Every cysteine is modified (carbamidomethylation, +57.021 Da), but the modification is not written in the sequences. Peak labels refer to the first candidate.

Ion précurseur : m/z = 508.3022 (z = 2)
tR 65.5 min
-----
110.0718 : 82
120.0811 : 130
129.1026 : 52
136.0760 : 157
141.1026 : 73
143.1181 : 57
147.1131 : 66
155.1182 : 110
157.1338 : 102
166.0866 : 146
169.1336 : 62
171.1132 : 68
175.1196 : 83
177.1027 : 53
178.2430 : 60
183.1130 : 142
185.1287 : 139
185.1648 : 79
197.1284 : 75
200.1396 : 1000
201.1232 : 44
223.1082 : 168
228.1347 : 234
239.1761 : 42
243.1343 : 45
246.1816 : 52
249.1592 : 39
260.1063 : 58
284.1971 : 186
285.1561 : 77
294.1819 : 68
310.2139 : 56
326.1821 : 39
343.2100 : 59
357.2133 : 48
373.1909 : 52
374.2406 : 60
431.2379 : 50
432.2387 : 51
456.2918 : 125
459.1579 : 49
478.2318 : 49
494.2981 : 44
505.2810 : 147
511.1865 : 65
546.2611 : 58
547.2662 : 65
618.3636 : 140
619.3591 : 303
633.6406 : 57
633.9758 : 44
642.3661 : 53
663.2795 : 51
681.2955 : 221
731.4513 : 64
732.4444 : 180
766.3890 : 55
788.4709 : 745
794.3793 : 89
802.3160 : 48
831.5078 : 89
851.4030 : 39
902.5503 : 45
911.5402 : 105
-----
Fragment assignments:
a2+	200.1396
y7+	788.4709
b2+	228.1347
int. IGL	284.1971
y4+	505.2810
y5+	618.3636
b3+	285.1561
y1+	147.1131
y6+	731.4513
y3+	374.2406
b6+	642.3661
int. LMQ	373.1909
y2+	246.1816
y1-H2O+	129.1026
y3-NH3+	357.2133
b5-NH3+	494.2981
Top candidate: NIGLLMQVK
Probability correct: 99%
Mods: none
Calculated mass: 1014.5896 Da
Precursor error: +0.3 ppm
Explained intensity: 43%
Backbone bonds with an ion: 7 of 8
Specificity: one end was not made by the enzyme

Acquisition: Material from Moorella thermoacetica ATCC 39073 was analysed. Proteomics of the Moorella thermoacetica-CdS photosynthetic biohybrid system, aiming to clarify electron transport, CO2 fixation and energy production. Sample details: strain: ATCC 39073. The protease used was trypsin. The spectra come from Orbitrap Fusion Lumos, and fragmentation was by HCD.